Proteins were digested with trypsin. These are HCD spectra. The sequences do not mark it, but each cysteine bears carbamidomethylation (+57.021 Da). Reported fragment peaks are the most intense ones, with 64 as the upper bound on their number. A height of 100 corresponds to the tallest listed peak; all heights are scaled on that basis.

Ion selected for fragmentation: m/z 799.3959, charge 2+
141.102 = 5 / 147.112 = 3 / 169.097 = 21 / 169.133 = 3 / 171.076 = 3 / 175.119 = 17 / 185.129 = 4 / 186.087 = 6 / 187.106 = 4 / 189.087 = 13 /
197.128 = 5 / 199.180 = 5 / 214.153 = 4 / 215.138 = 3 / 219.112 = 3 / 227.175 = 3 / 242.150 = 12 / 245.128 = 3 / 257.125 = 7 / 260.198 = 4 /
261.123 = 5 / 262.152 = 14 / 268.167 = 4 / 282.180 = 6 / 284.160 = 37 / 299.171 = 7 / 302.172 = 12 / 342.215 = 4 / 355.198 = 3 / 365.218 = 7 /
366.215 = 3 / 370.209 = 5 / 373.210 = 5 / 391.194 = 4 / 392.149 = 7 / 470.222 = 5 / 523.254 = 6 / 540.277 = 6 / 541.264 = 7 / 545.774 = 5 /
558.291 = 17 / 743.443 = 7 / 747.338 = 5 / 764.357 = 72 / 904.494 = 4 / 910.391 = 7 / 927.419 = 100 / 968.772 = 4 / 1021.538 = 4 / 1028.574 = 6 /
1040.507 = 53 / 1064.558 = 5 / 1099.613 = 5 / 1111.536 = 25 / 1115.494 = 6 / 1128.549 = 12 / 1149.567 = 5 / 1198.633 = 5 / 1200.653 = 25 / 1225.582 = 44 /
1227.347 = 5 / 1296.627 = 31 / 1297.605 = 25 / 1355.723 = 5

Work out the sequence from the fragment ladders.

A precursor at m/z 799.3959 with charge 2+ means a neutral mass of 1596.777 Da.

y series, read from the C-terminus, beginning at water plus a proton (19.018):
y1 175.119: +156.101 = R
y2 262.152: +87.033 = S
y3 391.194: +129.042 = E
y 764.357: +373.163 = a gap of unknown composition
y 927.419: +163.062 = Y
y 1040.507: +113.088 = L/I
y 1111.536: +71.029 = A
y 1225.582: +114.046 = N
y 1296.627: +71.045 = A
Remainder from the last y ion to MH+: 301.16 = a gap of unknown composition

b series, N-terminal end first, starting from the mass of a proton (1.007):
b2 189.087: +188.080 = a gap that may be G + M, or S + T (this step gives no order)
b3 302.172: +113.085 = L/I
b4 373.210: +71.038 = A
b6 558.291: +185.081 = a gap that may be A + N, or G + Q (this step gives no order)

Together the steps give {188.080}LANALY{373.163}ESR, with each open stretch written as its mass. Each L may be isoleucine.

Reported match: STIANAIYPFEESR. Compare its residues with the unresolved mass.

- ST: calculated 188.080, observed 188.080
- PFE: calculated 373.164, observed 373.163
The peptide's calculated mass is 1596.778 Da.

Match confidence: 99%
Ion assignments:
y7	927.419
y6	764.357
y8	1040.507
y10	1225.582
b3-H2O	284.160
y11	1296.627
y9	1111.536
y1	175.119
b6	558.291
y2	262.152
b2	189.087
b3	302.172
y7-NH3	910.391
int ANA	257.125
b6-NH3	541.264
int IAN	299.171
int AN	186.087
b6-H2O	540.277
y6-NH3	747.338
int YP	261.123
int IANA	370.209
int TI-H2O	197.128
b4	373.210
b5-NH3	470.222
y3	391.194
int IA	185.129
y2-NH3	245.128
int TI	215.138
b4-H2O	355.198
b2-H2O	171.076